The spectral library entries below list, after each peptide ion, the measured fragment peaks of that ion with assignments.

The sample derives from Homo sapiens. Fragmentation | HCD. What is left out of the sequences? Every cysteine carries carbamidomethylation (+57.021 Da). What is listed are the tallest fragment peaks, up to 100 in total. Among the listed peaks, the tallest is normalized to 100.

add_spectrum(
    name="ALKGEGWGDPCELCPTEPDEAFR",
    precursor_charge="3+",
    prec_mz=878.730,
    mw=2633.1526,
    ions=[
    (110.071, 8.2),
    (115.086, 6.0),
    (116.016, 2.4),
    (116.070, 2.5),
    (120.081, 10.7, "imm F"),
    (126.054, 6.3),
    (129.102, 51.8),
    (130.065, 3.3),
    (131.117, 2.8),
    (133.043, 27.6, "imm C(cam)"),
    (136.075, 15.3),
    (138.054, 6.5),
    (147.076, 2.8),
    (157.132, 6.6, "a2"),
    (159.091, 12.7, "imm W"),
    (168.064, 2.7),
    (171.113, 9.4, "internal PT-CO"),
    (175.119, 11.1, "y1"),
    (181.097, 8.5, "internal PT-H2O"),
    (183.148, 4.7),
    (185.090, 2.3),
    (185.128, 2.6, "b2"),
    (186.075, 2.6),
    (199.106, 4.8, "internal PT"),
    (201.123, 2.5),
    (204.085, 6.9),
    (211.142, 5.6),
    (215.138, 2.3),
    (228.132, 2.3),
    (230.094, 5.2, "internal PC-CO"),
    (244.107, 4.7, "internal GW"),
    (244.163, 6.7),
    (258.089, 12.5, "internal PC"),
    (271.121, 13.5),
    (272.104, 12.4),
    (278.111, 2.8),
    (289.133, 10.7),
    (296.122, 2.4),
    (310.137, 7.1, "internal PTE-H2O"),
    (322.186, 16.9, "y2"),
    (328.149, 4.8, "internal PTE"),
    (359.134, 2.7, "internal WGD"),
    (367.674, 2.8, "y6^2+"),
    (387.132, 16.5, "internal PCE"),
    (393.220, 7.3, "y3"),
    (403.162, 4.7, "internal CEL"),
    (499.281, 6.1, "b5"),
    (500.216, 10.0, "internal PCEL"),
    (522.264, 14.2, "y4"),
    (531.249, 17.7, "y9^2+"),
    (531.743, 5.9),
    (542.311, 5.8),
    (558.261, 2.3),
    (602.248, 5.2, "y10-H2O^2+"),
    (611.262, 9.8, "y10^2+"),
    (637.284, 4.8, "y5"),
    (650.786, 8.1, "b12^2+"),
    (651.277, 5.5),
    (707.322, 2.6, "b13^2+"),
    (712.371, 2.5),
    (712.859, 2.7),
    (730.308, 2.6),
    (734.346, 51.5, "y6"),
    (742.378, 7.4, "b7"),
    (778.691, 4.0),
    (779.029, 8.7),
    (814.448, 4.1),
    (820.373, 7.1),
    (843.381, 2.4),
    (846.409, 2.5),
    (847.434, 2.7),
    (860.864, 2.6, "y14^2+"),
    (861.392, 2.6),
    (863.388, 13.0, "y7"),
    (869.402, 2.3),
    (869.893, 5.6),
    (896.420, 2.4, "b9-H2O"),
    (914.435, 25.7, "b9"),
    (924.453, 6.9),
    (925.445, 6.6),
    (964.431, 13.2, "y8"),
    (983.469, 8.2),
    (984.460, 8.6),
    (1043.462, 6.1, "y9-H2O"),
    (1061.487, 100.0, "y9"),
    (1171.509, 2.9, "b11"),
    (1213.563, 5.4),
    (1221.519, 21.1, "y10"),
    (1234.639, 3.8),
    (1300.551, 8.1, "b12"),
    (1301.573, 4.1),
    (1334.575, 6.8, "y11"),
    (1349.683, 2.3),
    (1413.614, 7.1, "b13"),
    (1433.596, 2.4),
    (1434.593, 5.4),
    (1465.740, 2.3),
    (1466.773, 10.6),
    (1467.752, 5.0),
    (1573.651, 5.2, "b14")
]
)
Probability correct: 0.90

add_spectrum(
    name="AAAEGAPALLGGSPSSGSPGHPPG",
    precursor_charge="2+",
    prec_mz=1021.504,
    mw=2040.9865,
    ions=[
    (117.999, 5.1),
    (124.730, 5.1),
    (159.107, 6.1),
    (169.096, 10.6, "internal AP"),
    (173.092, 8.3, "y2"),
    (189.841, 8.1),
    (193.542, 10.3),
    (201.087, 9.2, "internal AE"),
    (214.119, 7.6, "b3"),
    (222.899, 7.7),
    (270.144, 70.2, "y3"),
    (271.140, 10.5),
    (282.180, 8.8, "internal PAL"),
    (313.025, 11.4),
    (355.159, 12.0, "internal EGAP"),
    (382.174, 11.2, "b5-H2O"),
    (400.181, 17.8, "b5"),
    (426.197, 19.0),
    (443.223, 16.0, "a6"),
    (471.220, 38.3, "b6"),
    (504.696, 10.8),
    (561.277, 33.8, "y6"),
    (616.261, 10.4),
    (639.314, 14.5, "b8"),
    (706.856, 17.7),
    (752.386, 14.8, "b9"),
    (786.395, 73.0, "y18^2+"),
    (908.386, 44.1),
    (976.448, 67.8, "y11"),
    (1003.475, 13.5),
    (1063.482, 19.2, "y12"),
    (1120.505, 13.6, "y13"),
    (1121.533, 12.7),
    (1177.533, 100.0, "y14"),
    (1200.354, 12.0),
    (1290.608, 40.6, "y15"),
    (1291.605, 45.0, "y15 isotope"),
    (1302.645, 19.7),
    (1310.836, 14.3),
    (1403.674, 19.2, "y16"),
    (1571.798, 85.8, "y18"),
    (1572.772, 49.8)
]
)
Probability correct: 0.99

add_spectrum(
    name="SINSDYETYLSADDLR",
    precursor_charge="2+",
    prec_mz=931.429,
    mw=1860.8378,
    ions=[
    (104.087, 3.8),
    (106.413, 4.5),
    (108.235, 4.4),
    (109.730, 4.2),
    (118.068, 5.6),
    (119.331, 4.1),
    (120.081, 5.9),
    (120.434, 5.1),
    (121.582, 4.9),
    (129.102, 7.7),
    (133.657, 4.9),
    (136.076, 26.0, "imm Y"),
    (139.968, 4.5),
    (143.788, 3.8),
    (150.700, 4.8),
    (166.866, 7.6),
    (167.456, 5.4),
    (173.128, 100.0, "a2"),
    (174.087, 9.3, "internal NS-CO"),
    (175.119, 32.2, "y1"),
    (180.557, 4.4),
    (184.072, 9.3, "internal NS-H2O"),
    (197.019, 5.3),
    (198.767, 4.5),
    (201.123, 32.5, "b2"),
    (202.082, 34.1, "internal NS"),
    (204.321, 5.1),
    (204.475, 4.5),
    (218.005, 5.0),
    (230.739, 4.5),
    (243.135, 5.4),
    (246.255, 5.1),
    (251.102, 6.9),
    (278.065, 5.7),
    (288.203, 95.1, "y2"),
    (288.516, 5.6),
    (293.113, 7.2, "internal YE"),
    (297.213, 5.0),
    (299.098, 7.5, "internal NSD-H2O"),
    (302.352, 4.4),
    (313.408, 5.1),
    (315.167, 14.1, "b3"),
    (317.110, 11.8, "internal NSD"),
    (328.081, 4.9),
    (330.994, 4.8),
    (343.954, 4.4),
    (384.190, 5.9, "b4-H2O"),
    (403.229, 14.0, "y3"),
    (426.778, 5.2),
    (430.191, 4.4, "internal INSD"),
    (433.209, 4.9),
    (436.802, 4.0),
    (455.963, 4.5),
    (554.826, 5.3),
    (572.263, 6.3, "y5-NH3"),
    (589.292, 6.4, "y5"),
    (630.002, 5.6),
    (645.570, 4.5),
    (673.294, 8.5),
    (676.245, 5.6),
    (676.327, 30.6, "y6"),
    (696.351, 4.6),
    (713.604, 4.9),
    (724.471, 5.0),
    (726.660, 5.2),
    (771.386, 4.9),
    (789.410, 22.7, "y7"),
    (813.349, 4.5),
    (849.800, 4.6),
    (864.096, 4.9),
    (952.471, 19.4, "y8"),
    (1009.818, 4.9),
    (1039.410, 4.3),
    (1053.019, 4.8),
    (1053.520, 25.2, "y9"),
    (1182.569, 12.3, "y10"),
    (1183.572, 12.5, "y10 isotope"),
    (1190.010, 4.7),
    (1196.317, 5.5),
    (1226.243, 5.5),
    (1260.320, 4.7),
    (1302.704, 5.8),
    (1337.691, 4.8),
    (1345.606, 8.0),
    (1448.582, 7.5),
    (1448.769, 4.4),
    (1535.635, 5.5),
    (1545.200, 5.4),
    (1679.756, 6.6),
    (1716.031, 5.0),
    (1845.346, 5.6)
]
)
Probability correct: 0.99

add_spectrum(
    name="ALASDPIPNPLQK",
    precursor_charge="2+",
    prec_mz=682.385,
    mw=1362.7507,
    ions=[
    (110.072, 1.5),
    (120.082, 15.0),
    (129.103, 8.3, "y1-H2O"),
    (130.087, 3.6, "y1-NH3"),
    (136.076, 15.6),
    (141.066, 3.8, "internal AS-H2O"),
    (144.066, 2.9),
    (147.113, 5.5, "y1"),
    (157.134, 47.0, "a2"),
    (159.077, 4.3, "internal AS"),
    (167.082, 3.5),
    (175.120, 6.6),
    (183.114, 1.4),
    (183.150, 15.8, "internal PI-CO"),
    (185.093, 1.4, "internal DP-CO"),
    (185.129, 51.3, "b2"),
    (185.164, 1.4),
    (186.090, 5.8),
    (187.144, 2.9),
    (189.088, 4.9),
    (199.072, 16.0),
    (201.124, 8.2),
    (211.145, 14.1, "internal PI"),
    (212.104, 9.2, "internal PN"),
    (213.088, 1.5, "internal DP"),
    (215.140, 3.2),
    (217.084, 5.0),
    (226.120, 1.4),
    (229.120, 2.9),
    (231.098, 83.1),
    (233.130, 11.9),
    (240.099, 1.4),
    (240.135, 2.8),
    (242.114, 3.1),
    (243.135, 3.0),
    (249.124, 7.7),
    (250.123, 3.1),
    (254.151, 3.0),
    (256.094, 15.3, "internal ASD-H2O"),
    (256.166, 17.5, "b3"),
    (257.163, 5.0, "y2-H2O"),
    (258.146, 6.3, "y2-NH3"),
    (260.197, 2.7),
    (261.125, 5.1),
    (274.105, 10.1, "internal ASD"),
    (275.172, 5.0, "y2"),
    (277.120, 11.6),
    (282.182, 4.4),
    (300.121, 1.5, "internal SDP"),
    (300.157, 2.8),
    (304.169, 2.2),
    (309.157, 1.4, "internal PNP"),
    (314.100, 19.6),
    (325.189, 2.8, "b4-H2O"),
    (332.110, 16.8),
    (339.204, 8.5, "internal PLQ"),
    (343.198, 2.6, "b4"),
    (351.168, 1.5),
    (351.986, 1.4),
    (352.980, 3.4),
    (369.178, 3.0),
    (371.229, 2.7, "y3-NH3"),
    (376.152, 24.4),
    (387.194, 2.5),
    (394.248, 1.4),
    (405.215, 5.1),
    (417.201, 2.9),
    (422.245, 7.0),
    (440.217, 7.0, "b5-H2O"),
    (458.225, 5.3, "b5"),
    (467.300, 1.6, "y4-H2O"),
    (484.241, 1.4),
    (485.311, 36.1, "y4"),
    (516.233, 2.7),
    (533.276, 3.5),
    (550.300, 8.3, "internal PNPLQ"),
    (568.307, 2.9),
    (599.356, 2.9, "y5"),
    (620.337, 3.7),
    (620.830, 1.4),
    (629.318, 3.0),
    (646.344, 3.3),
    (664.417, 2.8),
    (667.342, 1.4),
    (668.358, 3.7, "b7"),
    (678.396, 1.6),
    (679.382, 5.1, "y6-NH3"),
    (696.407, 100.0, "y6"),
    (759.432, 4.4),
    (809.489, 4.3, "y7"),
    (846.464, 8.0),
    (848.476, 4.5),
    (889.523, 1.5, "y8-NH3"),
    (899.500, 1.4),
    (906.545, 50.7, "y8"),
    (917.497, 15.3),
    (1021.569, 4.7, "y9"),
    (1108.606, 5.7, "y10"),
    (1109.595, 3.4),
    (1179.646, 4.1, "y11")
]
)
Probability correct: 0.99

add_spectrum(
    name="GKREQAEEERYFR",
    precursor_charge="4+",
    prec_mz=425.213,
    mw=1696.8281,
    ions=[
    (101.071, 13.4, "imm Q"),
    (102.055, 29.9, "imm E"),
    (102.091, 26.3),
    (110.071, 13.3),
    (112.087, 11.4, "imm R-NH3"),
    (115.086, 12.8),
    (116.071, 5.0),
    (120.080, 42.7, "imm F"),
    (129.066, 3.4),
    (129.102, 100.0),
    (130.050, 9.2),
    (130.086, 3.9),
    (136.075, 57.6, "imm Y"),
    (137.116, 26.8),
    (141.101, 4.4),
    (147.076, 10.9),
    (147.112, 4.8),
    (155.081, 4.9),
    (155.127, 4.0),
    (157.133, 56.2),
    (158.092, 4.2, "y1-NH3"),
    (159.076, 4.3),
    (159.112, 3.6),
    (171.076, 3.5),
    (173.091, 8.2),
    (173.128, 13.9),
    (175.118, 45.5, "y1"),
    (183.148, 10.0),
    (185.128, 14.3),
    (186.123, 8.9, "b2"),
    (187.089, 10.4),
    (187.106, 4.0),
    (189.087, 9.7),
    (191.117, 9.6),
    (201.087, 3.7),
    (201.122, 4.5),
    (215.139, 5.1),
    (219.111, 4.1),
    (222.139, 5.1),
    (226.118, 3.8),
    (235.091, 19.9),
    (240.136, 3.7),
    (241.081, 4.0),
    (244.649, 9.9),
    (249.159, 10.1),
    (277.654, 4.7),
    (282.646, 4.2),
    (291.652, 3.7, "b5-NH3^2+"),
    (302.196, 9.6),
    (304.167, 4.2),
    (313.174, 4.2),
    (321.177, 15.9, "y4^2+"),
    (321.683, 12.3),
    (322.186, 15.2, "y2"),
    (377.195, 3.6),
    (385.699, 65.0, "y5^2+"),
    (402.447, 5.4),
    (406.699, 10.8),
    (406.952, 4.5),
    (411.204, 4.3),
    (416.452, 11.0),
    (416.706, 4.8),
    (418.566, 4.3),
    (418.902, 4.5),
    (420.711, 5.1, "p-H2O^4+"),
    (420.957, 23.5, "p-NH3^4+"),
    (421.206, 16.5, "p-NH3^4+ isotope"),
    (441.714, 5.2),
    (450.219, 26.2, "y6^2+"),
    (453.255, 4.1, "b4-H2O"),
    (465.254, 4.0),
    (465.756, 23.3),
    (479.774, 18.9),
    (480.268, 23.5),
    (485.250, 14.7, "y3"),
    (488.296, 4.0),
    (489.726, 3.5),
    (493.220, 5.6),
    (499.233, 22.3),
    (504.908, 55.8, "y11^3+"),
    (505.733, 20.1, "y7-H2O^2+"),
    (506.235, 27.0, "y7-NH3^2+"),
    (514.739, 46.3, "y7^2+"),
    (532.246, 10.2),
    (535.288, 15.2),
    (535.781, 22.8),
    (544.295, 66.5),
    (547.604, 3.7, "y12^3+"),
    (547.940, 4.9, "y12^3+ isotope"),
    (550.257, 50.3, "y8^2+"),
    (600.834, 4.9),
    (605.777, 20.4, "y9-NH3^2+"),
    (606.270, 4.8),
    (614.288, 4.6, "y9^2+"),
    (624.325, 4.2, "y4-NH3"),
    (630.282, 4.9),
    (638.335, 3.5),
    (661.295, 5.1),
    (701.309, 3.9),
    (795.404, 4.0)
]
)
Probability correct: 0.99